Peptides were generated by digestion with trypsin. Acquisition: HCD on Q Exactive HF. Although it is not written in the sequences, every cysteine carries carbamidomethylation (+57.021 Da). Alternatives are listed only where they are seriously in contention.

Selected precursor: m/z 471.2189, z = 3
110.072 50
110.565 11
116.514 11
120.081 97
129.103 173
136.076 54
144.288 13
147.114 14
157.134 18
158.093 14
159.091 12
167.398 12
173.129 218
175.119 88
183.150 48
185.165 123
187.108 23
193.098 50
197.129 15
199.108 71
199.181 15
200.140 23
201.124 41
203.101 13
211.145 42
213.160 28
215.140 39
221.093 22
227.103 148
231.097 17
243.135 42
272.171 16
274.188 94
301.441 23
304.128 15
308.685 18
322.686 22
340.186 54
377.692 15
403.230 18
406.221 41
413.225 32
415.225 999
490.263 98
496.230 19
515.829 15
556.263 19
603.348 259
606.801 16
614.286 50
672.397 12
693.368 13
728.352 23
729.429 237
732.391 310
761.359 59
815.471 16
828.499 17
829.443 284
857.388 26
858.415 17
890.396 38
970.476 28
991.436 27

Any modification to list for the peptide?
Modifications to report: none.

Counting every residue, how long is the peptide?
Peptide length = 12 residues.

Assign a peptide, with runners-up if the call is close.
TVGYTEFGNMHR (prob. 99%)

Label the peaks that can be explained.
- a2, 173.129
- F immonium, 120.081
- y1, 175.119
- y6, 761.359
- Y immonium, 136.076
- H immonium, 110.072
- y5, 614.286
- b2, 201.124
- y7, 890.396
- y8, 991.436
- y8++, 496.230
- y1-NH3, 158.093
Probable second peptide in the scan: IPELSEVR (2+, m/z 471.77): b2 211.145, y2 274.188, b3 340.186, y3 403.230, y4 490.263, y5 603.348, y6 732.391, y7 829.443